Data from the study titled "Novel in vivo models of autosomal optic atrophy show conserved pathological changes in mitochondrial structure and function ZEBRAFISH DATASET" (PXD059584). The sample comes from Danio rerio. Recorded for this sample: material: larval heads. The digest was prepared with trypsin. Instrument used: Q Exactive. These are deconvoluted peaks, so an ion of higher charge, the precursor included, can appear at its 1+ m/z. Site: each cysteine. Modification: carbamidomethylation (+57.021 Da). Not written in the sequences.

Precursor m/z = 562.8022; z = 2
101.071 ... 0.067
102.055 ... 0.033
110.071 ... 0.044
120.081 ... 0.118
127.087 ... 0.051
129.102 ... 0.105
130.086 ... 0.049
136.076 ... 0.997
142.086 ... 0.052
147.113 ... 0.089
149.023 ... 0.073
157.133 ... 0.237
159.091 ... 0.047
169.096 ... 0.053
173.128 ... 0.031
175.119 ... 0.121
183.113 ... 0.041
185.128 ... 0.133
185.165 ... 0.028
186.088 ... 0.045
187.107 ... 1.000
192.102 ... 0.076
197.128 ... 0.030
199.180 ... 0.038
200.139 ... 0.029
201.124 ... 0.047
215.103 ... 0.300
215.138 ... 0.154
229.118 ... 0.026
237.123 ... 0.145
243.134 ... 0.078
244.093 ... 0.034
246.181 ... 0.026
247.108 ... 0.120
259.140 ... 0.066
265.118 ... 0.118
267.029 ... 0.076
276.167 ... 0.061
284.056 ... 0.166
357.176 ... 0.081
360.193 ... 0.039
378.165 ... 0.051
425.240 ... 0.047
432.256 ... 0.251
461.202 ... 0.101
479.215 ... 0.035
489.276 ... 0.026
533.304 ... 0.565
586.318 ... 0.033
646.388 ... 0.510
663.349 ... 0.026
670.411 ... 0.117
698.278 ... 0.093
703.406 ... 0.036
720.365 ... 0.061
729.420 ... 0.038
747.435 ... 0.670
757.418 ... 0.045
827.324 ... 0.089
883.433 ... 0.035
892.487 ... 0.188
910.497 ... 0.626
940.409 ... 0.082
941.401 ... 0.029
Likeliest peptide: DVYTLTGVTR
Assignment confidence: 99%
Monoisotopic mass: 1123.5873 Da | Mass error: +2.2 ppm | Intensity explained: 71% | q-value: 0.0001 | Protein: CD166 antigen homolog A (alcama, Q90460) | Position in protein: 289-298 | Taxon: Danio rerio | Neutral mass: 1123.590 Da
Interpreted peaks:
101.071 ... 0.067 "unassigned"
102.055 ... 0.033 "unassigned"
110.071 ... 0.044 "unassigned"
120.081 ... 0.118 "unassigned"
127.087 ... 0.051 "unassigned"
129.102 ... 0.105 "unassigned"
130.086 ... 0.049 "unassigned"
136.076 ... 0.997 "immonium Y"
142.086 ... 0.052 "unassigned"
147.113 ... 0.089 "unassigned"
149.023 ... 0.073 "unassigned"
157.133 ... 0.237 "unassigned"
159.091 ... 0.047 "unassigned"
169.096 ... 0.053 "unassigned"
173.128 ... 0.031 "VT-CO internal"
175.119 ... 0.121 "y1"
183.113 ... 0.041 "VT-H2O internal"
185.128 ... 0.133 "unassigned"
185.165 ... 0.028 "unassigned"
186.088 ... 0.045 "unassigned"
187.107 ... 1.000 "a2"
192.102 ... 0.076 "unassigned"
197.128 ... 0.030 "TL-H2O internal"
199.180 ... 0.038 "unassigned"
200.139 ... 0.029 "unassigned"
201.124 ... 0.047 "VT internal"
215.103 ... 0.300 "b2"
215.138 ... 0.154 "TL internal"
229.118 ... 0.026 "unassigned"
237.123 ... 0.145 "YT-CO internal"
243.134 ... 0.078 "unassigned"
244.093 ... 0.034 "unassigned"
246.181 ... 0.026 "unassigned"
247.108 ... 0.120 "YT-H2O internal"
259.140 ... 0.066 "y2-NH3"
265.118 ... 0.118 "YT internal"
267.029 ... 0.076 "unassigned"
276.167 ... 0.061 "y2"
284.056 ... 0.166 "unassigned"
357.176 ... 0.081 "unassigned"
360.193 ... 0.039 "unassigned"
378.165 ... 0.051 "b3"
425.240 ... 0.047 "unassigned"
432.256 ... 0.251 "y4"
461.202 ... 0.101 "b4-H2O"
479.215 ... 0.035 "b4"
489.276 ... 0.026 "unassigned"
533.304 ... 0.565 "y5"
586.318 ... 0.033 "unassigned"
646.388 ... 0.510 "y6"
663.349 ... 0.026 "unassigned"
670.411 ... 0.117 "unassigned"
698.278 ... 0.093 "unassigned"
703.406 ... 0.036 "unassigned"
720.365 ... 0.061 "unassigned"
729.420 ... 0.038 "y7-H2O"
747.435 ... 0.670 "y7"
757.418 ... 0.045 "unassigned"
827.324 ... 0.089 "unassigned"
883.433 ... 0.035 "unassigned"
892.487 ... 0.188 "y8-H2O"
910.497 ... 0.626 "y8"
940.409 ... 0.082 "unassigned"
941.401 ... 0.029 "unassigned"